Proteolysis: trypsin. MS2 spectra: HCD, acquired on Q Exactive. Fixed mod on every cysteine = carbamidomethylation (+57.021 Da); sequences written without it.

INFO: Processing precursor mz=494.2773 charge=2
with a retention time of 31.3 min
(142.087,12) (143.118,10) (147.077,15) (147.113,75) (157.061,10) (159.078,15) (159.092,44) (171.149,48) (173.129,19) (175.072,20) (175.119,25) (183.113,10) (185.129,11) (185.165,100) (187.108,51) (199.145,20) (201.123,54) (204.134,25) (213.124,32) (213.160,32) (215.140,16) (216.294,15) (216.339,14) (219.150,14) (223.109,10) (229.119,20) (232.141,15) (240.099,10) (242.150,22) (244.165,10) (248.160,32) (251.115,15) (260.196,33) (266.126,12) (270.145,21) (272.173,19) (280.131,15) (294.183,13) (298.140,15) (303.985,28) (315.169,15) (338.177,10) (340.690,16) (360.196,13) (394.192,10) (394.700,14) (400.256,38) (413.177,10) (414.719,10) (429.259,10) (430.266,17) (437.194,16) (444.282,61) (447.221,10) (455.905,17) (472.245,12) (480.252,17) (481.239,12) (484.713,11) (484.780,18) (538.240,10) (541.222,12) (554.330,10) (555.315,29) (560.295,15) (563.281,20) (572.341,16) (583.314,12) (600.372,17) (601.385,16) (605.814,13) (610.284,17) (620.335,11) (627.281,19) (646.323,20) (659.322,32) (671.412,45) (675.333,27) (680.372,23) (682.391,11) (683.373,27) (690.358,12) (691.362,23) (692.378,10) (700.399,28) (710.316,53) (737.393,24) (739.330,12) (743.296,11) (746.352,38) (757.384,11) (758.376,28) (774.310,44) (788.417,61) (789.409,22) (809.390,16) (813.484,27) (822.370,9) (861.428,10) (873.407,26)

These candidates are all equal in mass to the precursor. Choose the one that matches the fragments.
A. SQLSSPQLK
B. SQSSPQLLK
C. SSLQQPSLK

Result: C, SSLQQPSLK. Ion types: b and y; matched: 3 for A, 2 for B and 7 for C.

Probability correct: 99%
Assigned peaks: 147.077 is a2+, 147.113 is y1+, 157.061 is b2-H2O+, 175.072 is b2+, 260.196 is y2+, 270.145 is b3-H2O+, 444.282 is y4+, 554.330 is y5-H2O+, 555.315 is y5-NH3+, 572.341 is y5+, 682.391 is y6-H2O+, 683.373 is y6-NH3+, 700.399 is y6+, 813.484 is y7+